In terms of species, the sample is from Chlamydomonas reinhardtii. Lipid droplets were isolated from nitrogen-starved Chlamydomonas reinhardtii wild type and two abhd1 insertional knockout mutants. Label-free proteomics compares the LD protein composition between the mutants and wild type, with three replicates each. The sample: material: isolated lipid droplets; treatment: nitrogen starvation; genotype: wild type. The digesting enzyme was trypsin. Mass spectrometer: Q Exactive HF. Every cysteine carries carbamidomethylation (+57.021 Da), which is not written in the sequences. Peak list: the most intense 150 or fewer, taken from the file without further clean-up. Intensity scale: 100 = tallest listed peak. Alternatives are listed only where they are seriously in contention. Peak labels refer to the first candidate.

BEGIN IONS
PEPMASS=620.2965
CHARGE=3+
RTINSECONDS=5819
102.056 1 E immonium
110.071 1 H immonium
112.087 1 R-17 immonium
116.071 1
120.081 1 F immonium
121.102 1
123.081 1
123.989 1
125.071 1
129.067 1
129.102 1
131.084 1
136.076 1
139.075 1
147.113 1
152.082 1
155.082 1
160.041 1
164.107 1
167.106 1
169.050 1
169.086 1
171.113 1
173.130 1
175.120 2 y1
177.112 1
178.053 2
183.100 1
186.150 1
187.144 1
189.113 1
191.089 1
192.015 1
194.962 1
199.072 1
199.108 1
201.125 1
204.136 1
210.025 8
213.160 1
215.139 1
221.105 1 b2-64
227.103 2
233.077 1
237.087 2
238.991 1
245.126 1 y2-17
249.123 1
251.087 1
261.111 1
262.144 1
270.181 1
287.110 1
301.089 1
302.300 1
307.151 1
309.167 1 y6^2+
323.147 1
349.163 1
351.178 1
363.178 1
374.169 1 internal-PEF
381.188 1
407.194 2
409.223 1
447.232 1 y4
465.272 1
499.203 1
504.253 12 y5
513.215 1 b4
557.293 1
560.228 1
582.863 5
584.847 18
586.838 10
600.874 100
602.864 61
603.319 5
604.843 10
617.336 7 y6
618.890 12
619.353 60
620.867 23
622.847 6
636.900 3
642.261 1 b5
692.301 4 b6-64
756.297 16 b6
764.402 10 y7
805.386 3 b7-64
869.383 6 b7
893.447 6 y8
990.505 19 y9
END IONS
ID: HM[+15.9949]DIENIPEFLGGQSR
Conf.: 99%
PTMs: oxidation on M2; Molecular formula: C79H123N23O27S; Theoretical neutral mass: 1857.8679 Da; Precursor error: -0.1 ppm; Explained intensity: 21%; Bonds covered: 10 of 15; From protein: CRAL-TRIO domain-containing protein (CHLRE_12g527050v5, A0A2K3D4I8); Organism: Chlamydomonas reinhardtii; Measured neutral mass: 1857.868 Da